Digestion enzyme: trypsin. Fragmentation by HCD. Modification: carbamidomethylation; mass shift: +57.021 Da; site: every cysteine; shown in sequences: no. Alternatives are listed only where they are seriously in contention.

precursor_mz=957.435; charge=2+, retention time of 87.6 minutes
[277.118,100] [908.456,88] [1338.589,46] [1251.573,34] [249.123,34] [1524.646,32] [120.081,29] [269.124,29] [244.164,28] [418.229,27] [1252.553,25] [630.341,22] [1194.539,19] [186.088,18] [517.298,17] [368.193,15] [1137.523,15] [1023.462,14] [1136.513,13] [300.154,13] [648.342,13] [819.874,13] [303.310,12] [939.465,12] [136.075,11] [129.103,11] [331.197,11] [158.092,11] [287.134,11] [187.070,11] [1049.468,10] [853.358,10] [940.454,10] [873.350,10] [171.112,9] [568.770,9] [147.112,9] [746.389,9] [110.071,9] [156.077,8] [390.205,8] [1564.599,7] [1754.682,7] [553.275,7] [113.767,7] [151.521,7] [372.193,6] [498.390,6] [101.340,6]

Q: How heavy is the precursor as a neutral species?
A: Neutral mass = 2 × (m/z − 1.00728) = 1912.855 Da.

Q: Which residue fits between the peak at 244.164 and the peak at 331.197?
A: The gap equals 87.033 and corresponds to serine (S), which has a residue mass of 87.032.

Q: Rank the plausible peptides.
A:
1. FEIGESGGNDPYMVSSPK | 99%

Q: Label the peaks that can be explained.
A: b_2 at 277.118 | y_8 at 908.456 | y_13 at 1338.589 | y_12 at 1251.573 | a_2 at 249.123 | y_15 at 1524.646 | F immonium at 120.081 | y_2 at 244.164 | y_4 at 418.229 | y_11 at 1194.539 | y_5 at 517.298 | y_10 at 1137.523 | y_9 at 1023.462 | int. EIG at 300.154 | y_6 at 648.342 | Y immonium at 136.075 | y_1-H2O at 129.103 | y_3 at 331.197 | int. GE at 187.070 | int. IG at 171.112 | y_1 at 147.112 | b_3 at 390.205 | b_3-H2O at 372.193

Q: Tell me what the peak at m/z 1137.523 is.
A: The peak at m/z 1137.523 is the ion y_10, which here means the last 10 residues (NDPYMVSSPK), charge 1+.

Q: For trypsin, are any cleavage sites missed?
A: No, none.

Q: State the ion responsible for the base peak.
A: At m/z 277.118: b_2, corresponding to the first 2 residues (FE), charge 1+.

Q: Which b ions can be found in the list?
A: b2 and b3.